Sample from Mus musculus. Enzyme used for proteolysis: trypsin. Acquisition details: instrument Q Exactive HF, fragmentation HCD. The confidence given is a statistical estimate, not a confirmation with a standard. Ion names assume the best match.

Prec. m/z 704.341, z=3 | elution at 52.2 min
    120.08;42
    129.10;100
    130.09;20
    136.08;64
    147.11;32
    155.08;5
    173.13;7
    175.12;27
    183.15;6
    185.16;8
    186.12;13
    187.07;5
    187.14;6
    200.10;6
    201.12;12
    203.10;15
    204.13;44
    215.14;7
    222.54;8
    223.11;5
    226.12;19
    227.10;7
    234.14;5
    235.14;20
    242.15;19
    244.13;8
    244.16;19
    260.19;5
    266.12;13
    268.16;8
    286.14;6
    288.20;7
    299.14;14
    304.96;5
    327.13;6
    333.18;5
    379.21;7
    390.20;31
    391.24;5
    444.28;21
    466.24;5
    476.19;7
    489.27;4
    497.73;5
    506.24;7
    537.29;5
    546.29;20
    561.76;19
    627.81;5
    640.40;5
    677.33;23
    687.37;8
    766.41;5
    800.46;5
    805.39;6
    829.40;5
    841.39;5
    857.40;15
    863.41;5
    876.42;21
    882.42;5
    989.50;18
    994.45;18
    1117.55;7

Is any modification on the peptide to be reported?
No reportable modification.

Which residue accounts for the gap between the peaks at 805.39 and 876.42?
It works out to 71.03, which fits alanine (A) (residue mass 71.04).

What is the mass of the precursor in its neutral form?
Evaluating 3 × (m/z − 1.00728) gives 2110.001 Da.

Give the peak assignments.
| m/z | ion |
|---|---|
| 147.11 | y1 +K |
| 204.13 | y2 +G |
| 333.18 | y3 +E |
| 390.20 | y4 +G |
| 489.27 | y5 +V |
| 546.29 | y6 +G |
| 677.33 | y7 +M |
| 805.39 | y8 +Q |
| 876.42 | y9 +A |
| 989.50 | y10 +I |
| 1117.55 | y11 +Q |
| 627.81 | y12^2 +H |
| 244.13 | b2 +KD |
| 857.40 | b7 |
| 994.45 | b8 +H |
| 497.73 | b8^2 |
| 561.76 | b9^2 +Q |
| 129.10 | y1-H2O |
| 130.09 | y1-NH3 |
| 186.12 | y2-H2O |
| 882.42 | y16-NH3^2 |
| 226.12 | b2-H2O |
| 227.10 | b2-NH3 |
| 173.13 | int(SI-CO) |
| 187.07 | int(GE) |
| 200.10 | int(AQ) |
| 201.12 | int(SI) |
| 242.15 | int(QI) |
| 266.12 | int(HQ) |
| 299.14 | int(YY-CO) |
| 327.13 | int(YY) |
| 379.21 | int(IHQ) |
| 466.24 | int(SIHQ) |
| 136.08 | Imm-Y |

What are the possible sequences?
KDSYYSIHQIAQMGVGEGK (confidence 0.99)

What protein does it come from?
Cysteine protease ATG4B (Atg4b, Q8BGE6), residues 119 to 137.

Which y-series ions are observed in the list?
y1, y2, y3, y4, y5, y6, y7, y8, y9, y10, y11 and y12.

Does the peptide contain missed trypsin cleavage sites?
Yes: after K1 (1 in all).